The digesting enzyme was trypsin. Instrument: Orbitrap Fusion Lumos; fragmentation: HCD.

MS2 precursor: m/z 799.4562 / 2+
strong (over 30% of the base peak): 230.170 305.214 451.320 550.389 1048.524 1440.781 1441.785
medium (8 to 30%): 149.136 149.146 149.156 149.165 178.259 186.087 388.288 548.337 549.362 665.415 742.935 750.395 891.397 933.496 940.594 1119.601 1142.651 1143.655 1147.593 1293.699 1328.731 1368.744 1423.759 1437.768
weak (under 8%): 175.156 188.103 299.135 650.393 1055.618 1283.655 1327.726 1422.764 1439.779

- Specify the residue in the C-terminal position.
  Lysine [K].

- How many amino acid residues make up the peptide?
  It has 9 residues.

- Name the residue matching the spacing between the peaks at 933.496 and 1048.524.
  The distance between the peaks is 115.028, which fits the residue mass of aspartate (D), 115.027.

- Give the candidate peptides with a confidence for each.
  (+42.01)-AGQSDK(+304.21)DVK(+304.21) - secure, 99%

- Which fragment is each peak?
  299.135: b3
305.214: tag ion
451.320: y1
549.362: y4^2+
550.389: y2
650.393: y6^2+
665.415: y3
742.935: y8^2+
750.395: int. SDK(+304.21)D
933.496: b6
1048.524: b7
1119.601: a8
1147.593: b8

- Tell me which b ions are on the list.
  b3, b6, b7 and b8.

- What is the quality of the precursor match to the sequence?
  m/z (calc) = 799.4557; error = +0.6 ppm.

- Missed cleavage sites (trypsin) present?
  The peptide has 1, after K6.